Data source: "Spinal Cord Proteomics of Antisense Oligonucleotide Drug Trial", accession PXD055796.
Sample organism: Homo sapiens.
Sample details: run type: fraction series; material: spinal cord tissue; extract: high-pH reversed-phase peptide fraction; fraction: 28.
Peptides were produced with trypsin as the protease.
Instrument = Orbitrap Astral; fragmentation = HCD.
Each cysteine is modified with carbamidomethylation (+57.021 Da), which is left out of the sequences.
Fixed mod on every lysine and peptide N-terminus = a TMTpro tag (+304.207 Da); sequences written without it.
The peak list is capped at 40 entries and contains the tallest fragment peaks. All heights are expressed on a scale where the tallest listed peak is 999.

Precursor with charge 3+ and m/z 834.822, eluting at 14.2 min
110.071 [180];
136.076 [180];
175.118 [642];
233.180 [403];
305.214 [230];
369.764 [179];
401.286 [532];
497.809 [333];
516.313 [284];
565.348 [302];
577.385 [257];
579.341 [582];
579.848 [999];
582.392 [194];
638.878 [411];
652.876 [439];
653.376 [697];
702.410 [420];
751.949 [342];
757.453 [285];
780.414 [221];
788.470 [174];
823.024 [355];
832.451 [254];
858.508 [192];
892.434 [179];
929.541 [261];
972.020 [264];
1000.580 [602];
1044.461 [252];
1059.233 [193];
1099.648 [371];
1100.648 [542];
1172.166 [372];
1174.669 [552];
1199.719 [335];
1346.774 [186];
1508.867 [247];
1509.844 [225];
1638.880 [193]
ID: KQEYFVVAATLQDIIR, confident, 99%
Modifications: only the fixed ones | Backbone bonds with an ion: 11 of 15 | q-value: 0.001 | Neutral mass: 2501.444 Da | Termini: one end was not made by the enzyme | Order taken from the database: K1-E3, L11-Q12
Fragment annotation: 175.118: y1; 401.286: y3; 516.313: y4; 757.453: y6; 858.508: y7; 929.541: y8; 1000.580: y9; 1099.648: y10; 497.809: b3^2; 579.341: b4^2; 652.876: b5^2; 702.410: b6^2; 751.949: b7^2; 136.076: imm. Y; 305.214: cleaved tag; 653.376: b5^2 iso1